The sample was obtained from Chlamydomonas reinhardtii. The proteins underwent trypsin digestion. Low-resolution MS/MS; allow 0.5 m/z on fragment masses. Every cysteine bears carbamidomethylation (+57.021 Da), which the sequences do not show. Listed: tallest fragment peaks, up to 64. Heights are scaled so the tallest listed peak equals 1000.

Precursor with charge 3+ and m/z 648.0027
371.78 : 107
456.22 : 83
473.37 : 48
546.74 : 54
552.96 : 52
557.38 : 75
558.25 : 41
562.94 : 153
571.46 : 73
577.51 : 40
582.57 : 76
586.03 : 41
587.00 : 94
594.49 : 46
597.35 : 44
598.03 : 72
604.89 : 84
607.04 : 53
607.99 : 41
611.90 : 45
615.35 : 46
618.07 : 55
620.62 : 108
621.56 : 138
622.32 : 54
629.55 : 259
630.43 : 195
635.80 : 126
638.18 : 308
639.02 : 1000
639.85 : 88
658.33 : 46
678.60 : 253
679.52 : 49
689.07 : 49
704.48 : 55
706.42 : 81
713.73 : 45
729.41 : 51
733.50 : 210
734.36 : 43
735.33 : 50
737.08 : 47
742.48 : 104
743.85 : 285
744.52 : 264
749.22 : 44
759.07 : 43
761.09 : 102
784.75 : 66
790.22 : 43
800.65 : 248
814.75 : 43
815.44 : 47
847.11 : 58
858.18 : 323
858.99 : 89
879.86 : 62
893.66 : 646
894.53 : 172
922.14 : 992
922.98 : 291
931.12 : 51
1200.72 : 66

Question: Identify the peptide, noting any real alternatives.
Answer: VGADLMLTGLNDPSPDAKK [99%]

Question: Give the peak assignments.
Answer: y7++ (371.78) | b5 (456.22) | b6 (587.00) | y12++ (621.56) | y13++ (678.60) | y14++ (743.85) | y15++ (800.65) | b9 or y16++ (858.18) | y17++ (893.66) | y18++ (922.14)

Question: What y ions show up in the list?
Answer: y7, y12, y13, y14, y15, y17 and y18.

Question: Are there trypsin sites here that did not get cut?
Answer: 1 left uncut: after K18.